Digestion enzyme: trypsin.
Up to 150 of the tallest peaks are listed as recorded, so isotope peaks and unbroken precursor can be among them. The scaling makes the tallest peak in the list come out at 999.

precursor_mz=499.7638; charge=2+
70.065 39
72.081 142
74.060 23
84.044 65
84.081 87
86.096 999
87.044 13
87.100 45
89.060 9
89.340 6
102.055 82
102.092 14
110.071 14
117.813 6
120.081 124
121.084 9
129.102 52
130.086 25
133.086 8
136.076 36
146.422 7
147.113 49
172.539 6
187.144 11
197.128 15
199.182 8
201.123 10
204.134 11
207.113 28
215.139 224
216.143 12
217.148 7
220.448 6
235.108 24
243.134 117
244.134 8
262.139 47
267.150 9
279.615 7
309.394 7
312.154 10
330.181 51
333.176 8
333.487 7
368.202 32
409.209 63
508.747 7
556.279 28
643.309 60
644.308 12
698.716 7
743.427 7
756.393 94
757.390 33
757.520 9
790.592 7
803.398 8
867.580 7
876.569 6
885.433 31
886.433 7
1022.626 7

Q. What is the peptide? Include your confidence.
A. IELSFFDK
Confidence in the match: 99%

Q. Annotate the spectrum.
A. 147.113 y1 | 262.139 y2 | 409.209 y3 | 556.279 y4 | 643.309 y5 | 756.393 y6 | 885.433 y7 | 243.134 b2 | 129.102 y1-18 | 130.086 y1-17 | 244.134 y2-18 | 215.139 a2 | 201.123 int(LS) | 207.113 int(SF-28) | 235.108 int(SF) | 84.044 immonium E-18 | 84.081 immonium K-17 | 86.096 immonium L/I | 102.055 immonium E | 120.081 immonium F | 87.100 immonium L/I iso1 | 121.084 immonium F iso1 | 216.143 a2 iso1 | 644.308 y5 iso1 | 757.390 y6 iso1 | 886.433 y7 iso1

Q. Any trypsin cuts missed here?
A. The peptide contains none.